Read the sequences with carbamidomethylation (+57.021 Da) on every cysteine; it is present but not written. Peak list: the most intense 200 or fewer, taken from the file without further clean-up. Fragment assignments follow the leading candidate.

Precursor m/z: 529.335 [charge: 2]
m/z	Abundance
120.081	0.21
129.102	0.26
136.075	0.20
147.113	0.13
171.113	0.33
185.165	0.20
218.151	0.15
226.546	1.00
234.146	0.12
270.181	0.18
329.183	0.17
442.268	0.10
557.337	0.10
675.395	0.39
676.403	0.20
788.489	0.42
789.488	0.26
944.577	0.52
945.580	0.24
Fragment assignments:
| m/z | ion |
|---|---|
| 147.11 | y1 +K |
| 234.15 | y2 +S |
| 788.49 | y7 |
| 944.58 | y9 +GV |
| 171.11 | b2 +IG |
| 270.18 | b3 +V |
| 129.10 | y1-H2O |
| 329.18 | int. ITN |
| 442.27 | int. ITNL |
| 789.49 | y7 13C |
| 945.58 | y9 13C |
Likeliest peptide: IGVITNLLSK
Probability: 99%
Mods: none; Formula: C48H88N12O14; Bond coverage: 5 of 9; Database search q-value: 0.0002; Protein: Phosphoglycerate kinase (pgk, A0A1M7T5Y9); Location: 202-211; Taxon: Fervidobacterium gondwanense; Precursor neutral mass: 1056.655 Da

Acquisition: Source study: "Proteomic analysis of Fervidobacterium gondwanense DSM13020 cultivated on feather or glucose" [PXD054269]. The sample was taken from Fervidobacterium gondwanense DSM 13020. The peptides result from digestion with trypsin. MS instrument: Orbitrap Exploris 480.